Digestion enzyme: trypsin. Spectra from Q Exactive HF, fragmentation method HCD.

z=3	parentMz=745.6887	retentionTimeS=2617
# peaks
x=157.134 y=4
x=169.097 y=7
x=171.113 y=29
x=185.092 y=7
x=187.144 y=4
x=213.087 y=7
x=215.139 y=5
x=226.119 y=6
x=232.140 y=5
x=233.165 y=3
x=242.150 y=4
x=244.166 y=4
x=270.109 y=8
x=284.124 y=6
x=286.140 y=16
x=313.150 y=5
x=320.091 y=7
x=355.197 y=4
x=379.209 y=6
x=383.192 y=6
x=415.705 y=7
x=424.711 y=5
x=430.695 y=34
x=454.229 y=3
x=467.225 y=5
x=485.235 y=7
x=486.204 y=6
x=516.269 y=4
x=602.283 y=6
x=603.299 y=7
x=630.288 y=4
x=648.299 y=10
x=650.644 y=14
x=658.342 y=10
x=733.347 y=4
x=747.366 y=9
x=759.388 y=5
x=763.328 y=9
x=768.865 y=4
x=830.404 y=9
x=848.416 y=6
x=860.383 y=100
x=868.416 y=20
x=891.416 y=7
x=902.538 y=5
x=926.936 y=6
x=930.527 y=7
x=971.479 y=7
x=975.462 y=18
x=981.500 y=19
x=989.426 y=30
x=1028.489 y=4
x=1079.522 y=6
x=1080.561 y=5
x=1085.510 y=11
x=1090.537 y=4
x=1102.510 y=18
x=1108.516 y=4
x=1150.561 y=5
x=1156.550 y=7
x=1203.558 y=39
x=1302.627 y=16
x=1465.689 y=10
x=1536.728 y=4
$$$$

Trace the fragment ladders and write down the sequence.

The precursor m/z of 745.6887 at charge 3+ translates to a neutral mass of 2234.044 Da.

y series (read from the C-terminus; start 19.018, water plus a proton):
y2 232.140: +213.122 = a gap, perhaps G + R, or N + V
y3 379.209: +147.069 = F
y4 516.269: +137.060 = H
y5 603.299: +87.030 = S
y6 763.328: +160.029 = C(+57.02)
y7 860.383: +97.055 = P
y8 989.426: +129.043 = E
y9 1102.510: +113.084 = L/I
y10 1203.558: +101.048 = T
y11 1302.627: +99.069 = V
y12 1465.689: +163.062 = Y
y13 1536.728: +71.039 = A
From the final y ion to the whole peptide (MH+): 698.32 = a gap of unknown composition

In the b series, reading runs from the N-terminus and begins at a proton (1.007):
b2 171.113: +170.106 = a gap, perhaps A + V, or G + L/I
b3 286.140: +115.027 = D
b4 383.192: +97.052 = P
b5 454.229: +71.037 = A

Across the two ladders, b 454.229 to the complement of y 1536.728: 245.10 = a gap, perhaps M + N

From these steps alone: [170.106 Da]DPA[245.10 Da]AYVTLEPC[Carbamidomethyl]SHF[213.122 Da]. L = Leu or Ile.

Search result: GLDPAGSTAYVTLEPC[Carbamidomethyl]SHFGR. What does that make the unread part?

170.106: GL, 170.106 by calculation
245.10: GST, 245.101 by calculation
213.122: GR, 213.123 by calculation
The peptide's calculated mass is 2234.043 Da.

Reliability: 99%
Fragment matches: 232.140 [y2], 379.209 [y3], 516.269 [y4], 603.299 [y5], 763.328 [y6], 860.383 [y7], 430.695 [y7²⁺], 989.426 [y8], 1102.510 [y9], 1203.558 [y10], 602.283 [y10²⁺], 1302.627 [y11], 1465.689 [y12], 733.347 [y12²⁺], 1536.728 [y13], 768.865 [y13²⁺], 891.416 [y16²⁺], 926.936 [y17²⁺], 975.462 [y18²⁺], 650.644 [y18³⁺], 171.113 [b2], 286.140 [b3], 383.192 [b4], 454.229 [b5], 355.197 [a4], 169.097 [int PA], 185.092 [int DP-CO], 187.144 [int TL-CO], 213.087 [int DP], 215.139 [int TL], 226.119 [int PAG], 284.124 [int DPA], 313.150 [int PAGS], 485.235 [int PAGSTA]